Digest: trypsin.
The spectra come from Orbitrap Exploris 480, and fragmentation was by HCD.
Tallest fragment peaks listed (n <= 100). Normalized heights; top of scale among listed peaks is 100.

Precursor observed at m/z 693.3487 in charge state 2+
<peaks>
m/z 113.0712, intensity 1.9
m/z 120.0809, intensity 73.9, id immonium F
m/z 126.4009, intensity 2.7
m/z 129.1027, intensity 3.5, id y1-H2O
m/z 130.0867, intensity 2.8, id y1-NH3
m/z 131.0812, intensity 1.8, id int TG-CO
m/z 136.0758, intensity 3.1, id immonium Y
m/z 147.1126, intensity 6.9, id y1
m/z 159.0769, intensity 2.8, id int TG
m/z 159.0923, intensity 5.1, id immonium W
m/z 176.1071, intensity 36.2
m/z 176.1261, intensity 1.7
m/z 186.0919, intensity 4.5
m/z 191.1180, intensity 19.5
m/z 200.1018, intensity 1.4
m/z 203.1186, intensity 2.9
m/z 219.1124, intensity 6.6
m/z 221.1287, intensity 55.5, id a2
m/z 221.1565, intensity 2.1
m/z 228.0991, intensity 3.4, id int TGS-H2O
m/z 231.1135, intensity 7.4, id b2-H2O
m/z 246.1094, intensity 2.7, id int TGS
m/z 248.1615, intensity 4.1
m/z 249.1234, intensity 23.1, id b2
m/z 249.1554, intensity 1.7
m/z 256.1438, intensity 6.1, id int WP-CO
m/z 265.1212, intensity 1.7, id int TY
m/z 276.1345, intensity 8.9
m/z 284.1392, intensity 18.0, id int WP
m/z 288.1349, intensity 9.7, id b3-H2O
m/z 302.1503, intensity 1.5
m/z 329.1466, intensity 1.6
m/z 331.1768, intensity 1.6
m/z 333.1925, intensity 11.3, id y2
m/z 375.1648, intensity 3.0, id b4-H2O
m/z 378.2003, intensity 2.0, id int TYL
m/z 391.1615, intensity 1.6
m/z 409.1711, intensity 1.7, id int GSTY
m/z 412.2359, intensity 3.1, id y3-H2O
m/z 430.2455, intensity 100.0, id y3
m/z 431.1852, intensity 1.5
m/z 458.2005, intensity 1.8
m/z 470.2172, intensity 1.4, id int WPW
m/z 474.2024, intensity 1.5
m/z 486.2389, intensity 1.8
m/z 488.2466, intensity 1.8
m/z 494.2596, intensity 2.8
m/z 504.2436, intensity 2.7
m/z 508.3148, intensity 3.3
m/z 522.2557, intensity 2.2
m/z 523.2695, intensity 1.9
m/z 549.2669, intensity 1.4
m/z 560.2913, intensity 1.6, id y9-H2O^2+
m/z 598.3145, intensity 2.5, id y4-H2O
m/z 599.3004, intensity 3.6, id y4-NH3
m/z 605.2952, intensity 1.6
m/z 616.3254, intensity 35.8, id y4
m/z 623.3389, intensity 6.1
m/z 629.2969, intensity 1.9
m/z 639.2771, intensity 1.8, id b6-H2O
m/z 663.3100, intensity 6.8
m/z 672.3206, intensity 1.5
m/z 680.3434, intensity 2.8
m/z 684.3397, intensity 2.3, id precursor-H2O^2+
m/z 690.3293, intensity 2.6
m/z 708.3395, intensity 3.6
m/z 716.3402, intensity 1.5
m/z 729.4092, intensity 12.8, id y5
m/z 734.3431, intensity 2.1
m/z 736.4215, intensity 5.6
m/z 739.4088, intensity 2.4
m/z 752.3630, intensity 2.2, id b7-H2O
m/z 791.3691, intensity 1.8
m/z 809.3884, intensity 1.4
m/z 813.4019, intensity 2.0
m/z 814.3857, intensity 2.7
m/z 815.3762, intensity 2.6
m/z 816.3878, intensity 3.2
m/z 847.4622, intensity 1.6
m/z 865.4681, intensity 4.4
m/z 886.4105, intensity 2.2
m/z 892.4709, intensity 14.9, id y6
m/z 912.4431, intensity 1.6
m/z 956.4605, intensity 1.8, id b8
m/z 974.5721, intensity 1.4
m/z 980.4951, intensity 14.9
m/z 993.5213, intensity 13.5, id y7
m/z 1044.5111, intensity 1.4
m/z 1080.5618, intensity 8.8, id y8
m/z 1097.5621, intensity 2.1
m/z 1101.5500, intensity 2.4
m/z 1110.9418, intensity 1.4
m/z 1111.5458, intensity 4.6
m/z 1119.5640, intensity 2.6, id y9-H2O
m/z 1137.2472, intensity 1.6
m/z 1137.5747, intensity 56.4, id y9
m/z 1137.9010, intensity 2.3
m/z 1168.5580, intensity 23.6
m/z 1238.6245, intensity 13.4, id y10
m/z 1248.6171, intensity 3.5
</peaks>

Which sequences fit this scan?
FTGSTYLWPWK 0.99
Probable second peptide in the scan: AFGMDEIDFLTK, 2+, precursor 693.83. Ions: b2 219.1124, y2 248.1615, b3 276.1345, y4 508.3148, y5 623.3389, y6 736.4215, y7 865.4681, y8 980.4951, y10 1168.5580